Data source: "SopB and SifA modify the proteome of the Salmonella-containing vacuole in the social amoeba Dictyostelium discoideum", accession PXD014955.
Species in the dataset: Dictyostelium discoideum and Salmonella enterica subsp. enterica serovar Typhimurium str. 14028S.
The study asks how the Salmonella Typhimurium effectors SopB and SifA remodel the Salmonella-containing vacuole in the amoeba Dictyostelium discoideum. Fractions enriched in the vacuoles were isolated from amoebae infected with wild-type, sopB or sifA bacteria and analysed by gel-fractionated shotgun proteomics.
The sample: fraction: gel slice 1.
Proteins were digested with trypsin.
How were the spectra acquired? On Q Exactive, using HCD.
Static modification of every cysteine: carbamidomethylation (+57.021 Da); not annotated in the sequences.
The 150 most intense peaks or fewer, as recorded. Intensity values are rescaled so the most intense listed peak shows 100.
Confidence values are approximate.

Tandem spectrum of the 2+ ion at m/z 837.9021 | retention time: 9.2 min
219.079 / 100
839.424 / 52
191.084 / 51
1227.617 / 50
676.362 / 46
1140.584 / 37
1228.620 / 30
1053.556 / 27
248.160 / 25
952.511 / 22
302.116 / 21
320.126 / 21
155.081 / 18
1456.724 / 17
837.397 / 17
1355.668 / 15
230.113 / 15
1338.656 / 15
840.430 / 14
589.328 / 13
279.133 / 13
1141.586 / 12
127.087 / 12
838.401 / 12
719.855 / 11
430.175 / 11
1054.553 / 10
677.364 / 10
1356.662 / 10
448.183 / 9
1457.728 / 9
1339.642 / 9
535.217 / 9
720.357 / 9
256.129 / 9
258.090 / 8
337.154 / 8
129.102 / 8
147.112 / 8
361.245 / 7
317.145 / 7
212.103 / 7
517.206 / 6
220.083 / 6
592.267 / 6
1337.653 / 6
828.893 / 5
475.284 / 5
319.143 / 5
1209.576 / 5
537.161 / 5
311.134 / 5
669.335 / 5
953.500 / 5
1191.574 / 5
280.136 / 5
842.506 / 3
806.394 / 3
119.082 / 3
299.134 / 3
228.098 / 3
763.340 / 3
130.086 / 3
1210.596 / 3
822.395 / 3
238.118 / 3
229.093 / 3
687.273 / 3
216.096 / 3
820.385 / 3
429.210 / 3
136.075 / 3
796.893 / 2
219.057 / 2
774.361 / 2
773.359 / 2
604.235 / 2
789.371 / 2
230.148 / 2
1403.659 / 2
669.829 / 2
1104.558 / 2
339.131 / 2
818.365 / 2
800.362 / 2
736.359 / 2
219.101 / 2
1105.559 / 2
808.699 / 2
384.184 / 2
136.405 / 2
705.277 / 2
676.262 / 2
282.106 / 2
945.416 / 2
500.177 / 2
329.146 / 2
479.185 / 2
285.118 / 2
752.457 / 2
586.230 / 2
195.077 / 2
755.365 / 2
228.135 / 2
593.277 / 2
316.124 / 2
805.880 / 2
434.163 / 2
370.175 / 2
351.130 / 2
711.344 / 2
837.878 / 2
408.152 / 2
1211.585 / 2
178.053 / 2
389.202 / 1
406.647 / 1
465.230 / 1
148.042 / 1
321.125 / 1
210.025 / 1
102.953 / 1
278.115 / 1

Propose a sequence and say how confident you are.
M[Oxidation]ATQSSTLYSNNITK (almost certain)

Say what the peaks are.
  129.102 y_1-H2O
  130.086 y_1-NH3
  136.075 Imm-Y
  147.112 y_1
  155.081 b_2-CH4SO
  191.084 a_2
  212.103 int(TQ-H2O)
  216.096 int(QS)
  219.079 b_2
  220.083 b_2 isotope
  228.135 int(NI)
  229.093 int(NN)
  230.113 int(TQ)
  230.148 y_2-H2O
  248.160 y_2
  256.129 b_3-CH4SO
  299.134 int(TQS-H2O)
  302.116 b_3-H2O
  316.124 int(SNN)
  317.145 int(TQS)
  320.126 b_3
  361.245 y_3
  384.184 b_4-CH4SO
  389.202 int(SSTL)
  429.210 int(SNNI)
  430.175 b_4-H2O
  448.183 b_4
  465.230 int(STLY)
  475.284 y_4
  479.185 int(YSNN)
  517.206 b_5-H2O
  535.217 b_5
  589.328 y_5
  604.235 b_6-H2O
  669.335 y_12-H2O++
  669.829 y_12-NH3++
  676.362 y_6
  677.364 y_6 isotope
  705.277 b_7-H2O
  719.855 y_13-H2O++
  720.357 y_13-H2O++ isotope
  818.365 b_8-H2O
  822.395 y_7-NH3
  828.893 precursor-H2O++
  952.511 y_8
  1053.556 y_9
  1054.553 y_9 isotope
  1140.584 y_10
  1141.586 y_10 isotope
  1210.596 y_11-NH3
  1227.617 y_11
  1228.620 y_11 isotope
  1337.653 y_12-H2O
  1338.656 y_12-NH3
  1355.668 y_12
  1356.662 y_12 isotope
  1456.724 y_13
  1457.728 y_13 isotope

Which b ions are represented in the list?
b2, b3, b4 and b5.

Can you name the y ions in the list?
y1, y2, y3, y4, y5, y6, y8, y9, y10, y11, y12 and y13.

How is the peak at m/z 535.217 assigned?
The ion observed at m/z 535.217 is b_5. It represents the first 5 residues (MATQS), charge 1+.

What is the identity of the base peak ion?
For m/z 219.079, the assignment is b_2: the first 2 residues (MA), charge 1+.